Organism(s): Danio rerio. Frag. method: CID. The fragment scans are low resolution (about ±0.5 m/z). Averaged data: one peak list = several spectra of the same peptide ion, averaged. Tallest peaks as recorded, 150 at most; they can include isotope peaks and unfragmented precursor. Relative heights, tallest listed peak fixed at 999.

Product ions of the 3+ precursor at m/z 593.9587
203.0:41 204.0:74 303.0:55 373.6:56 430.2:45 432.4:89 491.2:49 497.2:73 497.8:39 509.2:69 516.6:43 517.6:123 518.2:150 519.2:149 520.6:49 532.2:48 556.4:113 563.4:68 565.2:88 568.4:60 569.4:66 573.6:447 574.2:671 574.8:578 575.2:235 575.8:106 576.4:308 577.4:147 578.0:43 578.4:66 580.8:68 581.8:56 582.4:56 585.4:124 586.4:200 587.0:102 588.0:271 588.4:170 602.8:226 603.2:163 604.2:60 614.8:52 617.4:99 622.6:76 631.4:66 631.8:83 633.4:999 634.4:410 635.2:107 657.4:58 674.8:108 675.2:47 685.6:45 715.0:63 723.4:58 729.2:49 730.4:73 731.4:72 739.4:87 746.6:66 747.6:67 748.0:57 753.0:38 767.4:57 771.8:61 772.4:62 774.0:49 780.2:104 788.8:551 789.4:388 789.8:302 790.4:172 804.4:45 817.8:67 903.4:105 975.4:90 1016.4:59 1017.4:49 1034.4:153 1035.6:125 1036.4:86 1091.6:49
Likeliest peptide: TAIQTAAMDMLGGSEVGK 0.99
Elemental formula: C73H126N20O27S2; Calculated mass: 1778.8543 Da; Backbone bonds with an ion: 10 of 17; Protein match: Hydroxysteroid dehydrogenase-like protein 2 (hsdl2, Q6P5L8); Position in protein: 199-216
Fragment assignments: 432.4 = y4, 576.4 = y6, 633.4 = y7, 746.6 = y8, 748.0 = y15++, 586.4 = b6, 657.4 = b7, 903.4 = b9, 1034.4 = b10, 518.2 = b10++, 574.2 = b11++, 602.8 = b12++, 631.4 = b13++, 788.8 = b16++, 568.4 = b6-H2O, 569.4 = b6-NH3, 780.2 = b16-H2O++, 674.8 = b14++ or y14-H2O++, 588.0 = parent-H2O+++, 577.4 = y6 M+1, 634.4 = y7 M+1, 1035.6 = b10 M+1